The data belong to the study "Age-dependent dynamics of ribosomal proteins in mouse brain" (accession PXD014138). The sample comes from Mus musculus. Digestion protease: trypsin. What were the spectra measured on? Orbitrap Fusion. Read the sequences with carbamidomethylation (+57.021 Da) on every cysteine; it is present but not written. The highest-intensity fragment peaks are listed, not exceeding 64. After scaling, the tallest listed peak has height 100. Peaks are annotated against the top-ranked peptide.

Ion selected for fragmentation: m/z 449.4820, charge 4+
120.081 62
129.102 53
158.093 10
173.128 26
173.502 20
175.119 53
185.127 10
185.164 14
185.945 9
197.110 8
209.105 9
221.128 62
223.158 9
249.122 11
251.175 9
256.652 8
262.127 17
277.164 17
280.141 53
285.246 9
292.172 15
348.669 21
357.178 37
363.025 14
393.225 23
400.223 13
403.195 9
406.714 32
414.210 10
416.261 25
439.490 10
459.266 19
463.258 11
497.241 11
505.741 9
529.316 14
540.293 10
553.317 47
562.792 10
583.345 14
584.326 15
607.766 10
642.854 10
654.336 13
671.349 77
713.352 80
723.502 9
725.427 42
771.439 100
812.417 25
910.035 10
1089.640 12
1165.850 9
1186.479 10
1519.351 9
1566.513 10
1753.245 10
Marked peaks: {"y1 +R": 175.12, "y3 +QI": 416.26, "y4 +H": 553.32, "y4²⁺": 277.16, "y5 +C": 713.35, "y5²⁺": 357.18, "y6 +V": 812.42, "y6²⁺": 406.71, "y7²⁺ +L": 463.26, "b3 +AAH": 280.14, "b4 +I": 393.23, "b5 +F": 540.29, "b6 +N": 654.34, "y1-NH3": 158.09, "y5-NH3²⁺": 348.67, "b3-H2O": 262.13, "int. AH": 209.11, "imm F": 120.08}
Top candidate: AAHIFNESLVCHQIR
Estimated confidence: 99%
Mods: only the fixed ones | Formula: C78H123N25O22S | Calculated monoisotopic mass: 1793.8995 Da | Mass error: -0.3 ppm | Backbone bonds with an ion: 10 of 14 | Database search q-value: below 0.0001 | Protein's organism: Mus musculus